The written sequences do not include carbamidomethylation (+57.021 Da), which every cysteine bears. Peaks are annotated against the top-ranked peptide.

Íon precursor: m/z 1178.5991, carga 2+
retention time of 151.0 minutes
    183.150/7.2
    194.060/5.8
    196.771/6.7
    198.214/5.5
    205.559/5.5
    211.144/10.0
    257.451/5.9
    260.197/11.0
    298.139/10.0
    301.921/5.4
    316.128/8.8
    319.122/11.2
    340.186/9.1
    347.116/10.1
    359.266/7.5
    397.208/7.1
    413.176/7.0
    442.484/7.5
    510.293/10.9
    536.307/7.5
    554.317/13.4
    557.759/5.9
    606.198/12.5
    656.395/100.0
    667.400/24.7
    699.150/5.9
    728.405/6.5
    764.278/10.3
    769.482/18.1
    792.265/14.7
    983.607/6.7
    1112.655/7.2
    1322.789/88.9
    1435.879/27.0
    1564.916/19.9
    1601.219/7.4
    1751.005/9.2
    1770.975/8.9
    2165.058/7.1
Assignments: 183.150 [internal LP-CO]; 211.144 [internal LP]; 260.197 [y2+]; 298.139 [internal PAE]; 316.128 [internal WE]; 319.122 [internal CW-CO]; 340.186 [internal ELP]; 347.116 [internal CW]; 359.266 [y3+]; 397.208 [internal PAEV]; 510.293 [internal PAEVL]; 554.317 [internal PIETL]; 606.198 [b5+]; 656.395 [y6+]; 667.400 [internal PIETLL]; 764.278 [a6+]; 769.482 [y7+]; 792.265 [b6+]; 983.607 [y9+]; 1112.655 [y10+]; 1322.789 [y12+]; 1435.879 [y13+]; 1564.916 [y14+]; 1751.005 [y15+]
Proposed sequence: GSDCWWELPIETLLPAEVLK [very high]
PTMs: only the fixed ones
Bonds covered: 10 of 19
Organism: Dicentrarchus labrax
Observed mass: 2355.184 Da

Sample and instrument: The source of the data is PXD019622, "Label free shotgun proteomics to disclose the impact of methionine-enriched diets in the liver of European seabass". Taxonomy: Dicentrarchus labrax. Digestion: trypsin. MS used: Q Exactive.